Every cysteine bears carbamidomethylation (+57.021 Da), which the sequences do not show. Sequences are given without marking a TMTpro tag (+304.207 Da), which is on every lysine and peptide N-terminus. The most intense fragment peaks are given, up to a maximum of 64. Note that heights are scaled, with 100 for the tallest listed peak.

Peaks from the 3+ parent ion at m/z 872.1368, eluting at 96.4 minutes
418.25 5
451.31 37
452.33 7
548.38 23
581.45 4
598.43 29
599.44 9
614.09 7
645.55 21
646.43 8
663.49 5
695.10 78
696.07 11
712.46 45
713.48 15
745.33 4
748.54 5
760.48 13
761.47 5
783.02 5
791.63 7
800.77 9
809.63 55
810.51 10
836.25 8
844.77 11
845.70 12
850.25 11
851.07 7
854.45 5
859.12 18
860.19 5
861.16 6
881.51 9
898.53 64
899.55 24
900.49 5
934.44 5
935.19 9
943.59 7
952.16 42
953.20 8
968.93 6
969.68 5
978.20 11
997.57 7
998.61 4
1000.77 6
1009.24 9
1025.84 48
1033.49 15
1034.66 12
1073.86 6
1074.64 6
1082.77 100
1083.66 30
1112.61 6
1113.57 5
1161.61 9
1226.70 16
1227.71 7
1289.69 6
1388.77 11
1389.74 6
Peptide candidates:
* LDLNLCQQVNDVWNFK | very high, 99%
Elemental formula: C105[13C]14H186N26[15N]4O33S; Calculated monoisotopic mass: 2613.3870 Da; Precursor error: +0.6 ppm; Bonds covered: 12 of 15; Source protein: Beta-ureidopropionase (UPB1, Q9UBR1); Protein's organism: Homo sapiens
Fragment annotation:
418.25 5 b1
451.31 37 y1
452.33 7 y1 M+1
548.38 23 unassigned
581.45 4 unassigned
598.43 29 y2
599.44 9 y2 M+1
614.09 7 unassigned
645.55 21 b8^2
646.43 8 unassigned
663.49 5 y8^2
695.10 78 b9^2
696.07 11 unassigned
712.46 45 y3
713.48 15 y3 M+1
745.33 4 unassigned
748.54 5 unassigned
760.48 13 b4
761.47 5 b4 M+1
783.02 5 unassigned
791.63 7 y10^2
800.77 9 unassigned
809.63 55 b11^2
810.51 10 unassigned
836.25 8 unassigned
844.77 11 unassigned
845.70 12 unassigned
850.25 11 b12-H2O^2
851.07 7 unassigned
854.45 5 unassigned
859.12 18 b12^2
860.19 5 unassigned
861.16 6 unassigned
881.51 9 y4-NH3
898.53 64 y4
899.55 24 y4 M+1
900.49 5 unassigned
934.44 5 unassigned
935.19 9 unassigned
943.59 7 unassigned
952.16 42 b13^2
953.20 8 unassigned
968.93 6 unassigned
969.68 5 unassigned
978.20 11 unassigned
997.57 7 y5
998.61 4 y5 M+1
1000.77 6 unassigned
1009.24 9 b14^2
1025.84 48 unassigned
1033.49 15 b6
1034.66 12 b6 M+1
1073.86 6 unassigned
1074.64 6 unassigned
1082.77 100 b15^2
1083.66 30 unassigned
1112.61 6 y6
1113.57 5 y6 M+1
1161.61 9 b7
1226.70 16 y7
1227.71 7 y7 M+1
1289.69 6 b8
1388.77 11 b9
1389.74 6 b9 M+1

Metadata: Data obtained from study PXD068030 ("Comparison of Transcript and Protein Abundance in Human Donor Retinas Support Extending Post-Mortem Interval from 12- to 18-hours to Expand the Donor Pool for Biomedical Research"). Species of origin: Homo sapiens. Cleaved with trypsin. Acquired on Orbitrap Eclipse with CID. Fragment masses are of low resolution, good to about 0.5 m/z.